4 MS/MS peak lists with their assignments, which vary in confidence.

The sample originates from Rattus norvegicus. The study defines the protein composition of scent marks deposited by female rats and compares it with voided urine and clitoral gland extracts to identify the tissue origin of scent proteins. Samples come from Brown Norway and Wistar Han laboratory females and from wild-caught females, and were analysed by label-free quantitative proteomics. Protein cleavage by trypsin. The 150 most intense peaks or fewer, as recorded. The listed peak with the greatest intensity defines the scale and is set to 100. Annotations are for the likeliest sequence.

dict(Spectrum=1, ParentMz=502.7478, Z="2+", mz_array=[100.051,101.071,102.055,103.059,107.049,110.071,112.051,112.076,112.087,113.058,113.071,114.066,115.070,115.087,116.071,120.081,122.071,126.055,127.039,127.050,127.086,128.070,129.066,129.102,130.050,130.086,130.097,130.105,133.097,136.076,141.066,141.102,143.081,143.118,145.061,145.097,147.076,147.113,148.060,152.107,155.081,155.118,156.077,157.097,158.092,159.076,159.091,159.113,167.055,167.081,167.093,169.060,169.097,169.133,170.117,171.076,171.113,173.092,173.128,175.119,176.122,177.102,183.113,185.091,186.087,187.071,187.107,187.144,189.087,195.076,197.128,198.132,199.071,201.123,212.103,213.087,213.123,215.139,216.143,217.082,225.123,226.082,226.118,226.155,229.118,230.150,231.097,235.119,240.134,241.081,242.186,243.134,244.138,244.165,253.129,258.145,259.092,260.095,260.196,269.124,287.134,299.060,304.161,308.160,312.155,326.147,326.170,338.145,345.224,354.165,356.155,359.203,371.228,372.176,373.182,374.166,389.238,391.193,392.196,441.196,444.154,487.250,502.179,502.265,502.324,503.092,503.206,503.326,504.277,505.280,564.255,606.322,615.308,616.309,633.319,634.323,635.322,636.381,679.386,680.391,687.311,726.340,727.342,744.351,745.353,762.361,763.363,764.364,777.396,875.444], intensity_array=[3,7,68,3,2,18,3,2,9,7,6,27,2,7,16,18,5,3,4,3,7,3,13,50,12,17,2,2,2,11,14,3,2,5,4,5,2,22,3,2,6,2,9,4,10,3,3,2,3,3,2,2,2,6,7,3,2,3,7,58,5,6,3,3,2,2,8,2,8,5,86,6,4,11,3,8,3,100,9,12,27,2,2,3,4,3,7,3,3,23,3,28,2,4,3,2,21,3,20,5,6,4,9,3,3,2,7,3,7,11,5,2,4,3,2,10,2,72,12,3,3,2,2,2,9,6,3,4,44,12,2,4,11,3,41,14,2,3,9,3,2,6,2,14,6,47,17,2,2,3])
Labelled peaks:
y1	175.12
y2	304.16
y3	391.19
y5	633.32
y6	762.36
y7	875.44
b2	243.13
b3	372.18
y1-NH3	158.09
y2-NH3	287.13
y3-H2O	373.18
y3-NH3	374.17
y4-NH3	487.25
y5-H2O	615.31
y5-H2O^2	308.16
y6-H2O	744.35
b2-H2O	225.12
b3-H2O	354.17
a1	102.06
a2	215.14
internal IS-CO	173.13
internal IS-H2O	183.11
internal SE-CO	189.09
internal SE-H2O	199.07
internal IS	201.12
internal SE	217.08
internal EE-CO	231.10
internal EE-H2O	241.08
internal EE	259.09
immonium R-NH3	112.09
a1 M+1	103.06
y1 M+1	176.12
a2 M+1	216.14
b2 M+1	244.14
internal EE M+1	260.10
y3 M+1	392.20
y5-H2O M+1	616.31
y5 M+1	634.32
y5 M+2	635.32
y6-H2O M+1	745.35
y6 M+1	763.36
y6 M+2	764.36
Peptide matches:
1. ELEEISER | 0.60
2. ELEELSER | 0.25
The I/L forms fit the peaks equally well.

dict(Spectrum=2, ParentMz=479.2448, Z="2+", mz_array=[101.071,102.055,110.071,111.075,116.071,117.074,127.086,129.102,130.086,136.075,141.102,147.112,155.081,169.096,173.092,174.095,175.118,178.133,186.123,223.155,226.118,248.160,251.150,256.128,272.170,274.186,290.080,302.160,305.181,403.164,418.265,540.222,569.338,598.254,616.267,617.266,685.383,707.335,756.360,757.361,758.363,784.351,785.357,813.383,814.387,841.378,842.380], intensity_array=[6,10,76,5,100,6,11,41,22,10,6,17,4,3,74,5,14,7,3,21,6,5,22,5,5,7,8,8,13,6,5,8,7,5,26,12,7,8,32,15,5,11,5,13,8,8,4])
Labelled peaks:
y1	147.11
y2	248.16
y3	305.18
y4	418.27
y6	707.34
b2	251.15
b4	540.22
y1-H2O	129.10
y1-NH3	130.09
a2	223.16
internal LC[+57.0215]E	403.16
immonium E	102.06
immonium H	110.07
immonium H M+1	111.08
Peptide matches:
1. HLC[+57.0215]EIGTK | 0.90

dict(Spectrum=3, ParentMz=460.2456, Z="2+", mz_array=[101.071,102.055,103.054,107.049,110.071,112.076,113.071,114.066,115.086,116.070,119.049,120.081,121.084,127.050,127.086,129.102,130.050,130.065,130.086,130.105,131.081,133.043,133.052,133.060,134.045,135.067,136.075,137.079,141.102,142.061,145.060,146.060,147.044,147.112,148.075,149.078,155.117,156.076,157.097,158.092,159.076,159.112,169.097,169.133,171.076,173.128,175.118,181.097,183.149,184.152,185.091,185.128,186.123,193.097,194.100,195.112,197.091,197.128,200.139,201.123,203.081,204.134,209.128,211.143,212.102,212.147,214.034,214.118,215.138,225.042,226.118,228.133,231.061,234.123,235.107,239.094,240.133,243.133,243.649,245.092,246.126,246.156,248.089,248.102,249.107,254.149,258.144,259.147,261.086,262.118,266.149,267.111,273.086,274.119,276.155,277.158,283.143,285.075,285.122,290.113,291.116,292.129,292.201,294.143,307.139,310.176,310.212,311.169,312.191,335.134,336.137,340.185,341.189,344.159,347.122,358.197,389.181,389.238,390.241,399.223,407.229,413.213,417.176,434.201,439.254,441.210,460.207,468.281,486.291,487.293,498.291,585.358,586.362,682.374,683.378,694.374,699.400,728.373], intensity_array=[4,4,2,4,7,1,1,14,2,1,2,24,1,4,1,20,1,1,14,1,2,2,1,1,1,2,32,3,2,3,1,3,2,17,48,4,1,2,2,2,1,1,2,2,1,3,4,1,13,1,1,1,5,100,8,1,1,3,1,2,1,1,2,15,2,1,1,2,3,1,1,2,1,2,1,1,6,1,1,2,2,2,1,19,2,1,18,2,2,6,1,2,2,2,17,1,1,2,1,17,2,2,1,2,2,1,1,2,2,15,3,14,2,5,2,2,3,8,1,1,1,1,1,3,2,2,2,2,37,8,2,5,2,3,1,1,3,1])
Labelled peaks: no ion series assigned
Peptide matches: unidentified

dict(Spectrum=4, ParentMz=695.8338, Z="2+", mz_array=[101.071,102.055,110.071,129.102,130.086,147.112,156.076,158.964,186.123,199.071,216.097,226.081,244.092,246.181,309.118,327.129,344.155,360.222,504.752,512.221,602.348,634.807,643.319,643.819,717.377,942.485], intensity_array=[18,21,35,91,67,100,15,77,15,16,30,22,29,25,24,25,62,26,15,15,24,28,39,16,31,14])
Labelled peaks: no ion series assigned
Peptide matches: unassigned